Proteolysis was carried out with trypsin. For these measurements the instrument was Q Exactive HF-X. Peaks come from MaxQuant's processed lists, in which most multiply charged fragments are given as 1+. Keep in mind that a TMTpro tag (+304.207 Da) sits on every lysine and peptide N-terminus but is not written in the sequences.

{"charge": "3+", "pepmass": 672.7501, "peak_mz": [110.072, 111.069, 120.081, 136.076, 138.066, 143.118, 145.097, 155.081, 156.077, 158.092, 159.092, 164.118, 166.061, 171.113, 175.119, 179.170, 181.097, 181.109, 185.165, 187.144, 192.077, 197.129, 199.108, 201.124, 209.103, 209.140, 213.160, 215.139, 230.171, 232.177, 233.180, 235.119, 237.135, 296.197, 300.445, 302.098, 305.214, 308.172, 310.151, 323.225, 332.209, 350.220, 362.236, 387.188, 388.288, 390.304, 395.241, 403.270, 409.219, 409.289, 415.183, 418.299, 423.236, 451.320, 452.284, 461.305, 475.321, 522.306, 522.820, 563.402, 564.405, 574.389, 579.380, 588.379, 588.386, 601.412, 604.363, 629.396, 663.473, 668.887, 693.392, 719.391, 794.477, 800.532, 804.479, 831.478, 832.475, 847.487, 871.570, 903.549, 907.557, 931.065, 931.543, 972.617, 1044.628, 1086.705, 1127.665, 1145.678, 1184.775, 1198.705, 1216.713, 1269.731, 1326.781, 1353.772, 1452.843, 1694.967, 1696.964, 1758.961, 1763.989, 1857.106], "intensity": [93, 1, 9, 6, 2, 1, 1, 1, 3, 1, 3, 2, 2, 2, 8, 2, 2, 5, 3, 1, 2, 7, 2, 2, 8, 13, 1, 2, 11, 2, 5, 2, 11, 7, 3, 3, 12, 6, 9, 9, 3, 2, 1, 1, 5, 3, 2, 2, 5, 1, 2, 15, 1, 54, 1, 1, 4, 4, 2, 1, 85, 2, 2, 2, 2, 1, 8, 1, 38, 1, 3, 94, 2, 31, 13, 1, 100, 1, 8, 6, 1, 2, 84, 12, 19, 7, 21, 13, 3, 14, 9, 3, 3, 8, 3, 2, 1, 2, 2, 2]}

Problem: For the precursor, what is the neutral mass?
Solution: 2015.228 Da [(m/z − 1.00728) × 3].

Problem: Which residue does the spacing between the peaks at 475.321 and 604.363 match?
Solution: With a residue mass of 129.043, glutamate (E) matches the gap of 129.042.

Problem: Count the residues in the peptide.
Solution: 13 residues long.

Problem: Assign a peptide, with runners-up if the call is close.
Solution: LGEDIVITAHVLK 0.99

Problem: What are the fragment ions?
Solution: 110.07: H immonium, 181.11: internal AH-28, 185.17: internal IV-28, 187.14: internal IT-28, 197.13: internal IT-18, 209.10: internal AH, 209.14: internal HV-28, 213.16: internal IV, 215.14: internal IT, 237.14: internal HV, 302.10: internal GED, 305.21: cleaved tag, 308.17: internal AHV, 310.15: internal TAH, 350.22: internal HVL, 390.30: a1, 409.22: internal TAHV, 415.18: internal GEDI, 418.30: b1, 423.24: internal ITAH, 451.32: y1, 475.32: b2, 564.41: y2, 604.36: b3, 663.47: y3, 719.39: b4, 800.53: y4, 804.48: a5, 832.48: b5, 871.57: y5, 903.55: a6, 931.54: b6, 972.62: y6, 1044.63: b7, 1127.67: b8-18, 1145.68: b8, 1184.78: y8, 1198.71: b9-18, 1216.71: b9, 1353.77: b10, 1452.84: b11

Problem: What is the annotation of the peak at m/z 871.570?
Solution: It is y5 at m/z 871.570: the last 5 residues (AHVLK), charge 1+.

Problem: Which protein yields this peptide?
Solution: Acyl-coenzyme A thioesterase 13 (ACOT13, Q9NPJ3), residues 96 to 108.

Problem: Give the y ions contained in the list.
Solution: y1, y2, y3, y4, y5, y6 and y8.